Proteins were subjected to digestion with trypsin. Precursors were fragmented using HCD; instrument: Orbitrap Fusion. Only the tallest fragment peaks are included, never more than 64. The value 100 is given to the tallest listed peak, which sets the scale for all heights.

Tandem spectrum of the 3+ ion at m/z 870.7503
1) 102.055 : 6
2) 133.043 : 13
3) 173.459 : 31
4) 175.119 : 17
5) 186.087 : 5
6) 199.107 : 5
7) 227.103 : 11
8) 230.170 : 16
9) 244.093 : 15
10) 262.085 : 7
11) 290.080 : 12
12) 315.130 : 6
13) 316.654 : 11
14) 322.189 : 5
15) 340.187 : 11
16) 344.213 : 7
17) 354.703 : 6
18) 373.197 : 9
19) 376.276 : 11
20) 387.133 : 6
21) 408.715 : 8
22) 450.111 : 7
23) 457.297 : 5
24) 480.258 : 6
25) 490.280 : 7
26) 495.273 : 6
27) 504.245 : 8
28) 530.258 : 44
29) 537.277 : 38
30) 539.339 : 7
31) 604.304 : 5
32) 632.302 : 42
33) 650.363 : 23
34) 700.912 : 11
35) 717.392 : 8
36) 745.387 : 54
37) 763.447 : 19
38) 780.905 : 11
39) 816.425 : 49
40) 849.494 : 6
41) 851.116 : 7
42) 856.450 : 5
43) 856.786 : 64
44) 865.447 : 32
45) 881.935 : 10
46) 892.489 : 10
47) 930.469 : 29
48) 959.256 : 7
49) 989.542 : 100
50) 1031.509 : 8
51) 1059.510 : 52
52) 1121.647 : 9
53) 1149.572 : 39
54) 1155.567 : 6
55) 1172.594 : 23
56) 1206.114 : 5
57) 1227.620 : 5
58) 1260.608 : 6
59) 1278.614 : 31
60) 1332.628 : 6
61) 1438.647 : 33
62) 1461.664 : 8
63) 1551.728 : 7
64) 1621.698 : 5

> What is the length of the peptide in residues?
It contains 20 residues.

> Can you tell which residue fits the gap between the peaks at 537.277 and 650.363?
The difference is 113.086, which corresponds to leucine or isoleucine (L/I), residue mass 113.084.

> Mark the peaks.
989.542 -> y9, 745.387 -> b4, 1059.510 -> b7, 816.425 -> b5, 632.302 -> b3, 1149.572 -> y10, 537.277 -> y5, 1438.647 -> y12, 1278.614 -> y11, 930.469 -> b6, 650.363 -> y6, 1172.594 -> b8, 763.447 -> y7, 175.119 -> y1, 230.170 -> intact tag, 244.093 -> internal NE, 133.043 -> imm(C(cam)), 290.080 -> internal C(cam)E, 340.187 -> internal PEL, 227.103 -> internal PE, 892.489 -> y8, 717.392 -> a4, 504.245 -> b2, 1461.664 -> b10, 1031.509 -> a7, 450.111 -> internal C(cam)EC(cam), 1551.728 -> y13, 262.085 -> internal C(cam)E-CO, 480.258 -> y4, 1260.608 -> y11-H2O, 495.273 -> y9^2, 315.130 -> internal ANE, 102.055 -> imm(E), 1332.628 -> b9, 387.133 -> internal EC(cam)P, 1155.567 -> b8-NH3, 322.189 -> y2, 604.304 -> a3, 199.107 -> internal PE-CO, 186.087 -> internal AN, 1621.698 -> b11

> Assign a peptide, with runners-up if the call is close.
(tmt)-C(cam)NQIANELC(cam)EC(cam)PELLGSAFR
Probability: 99%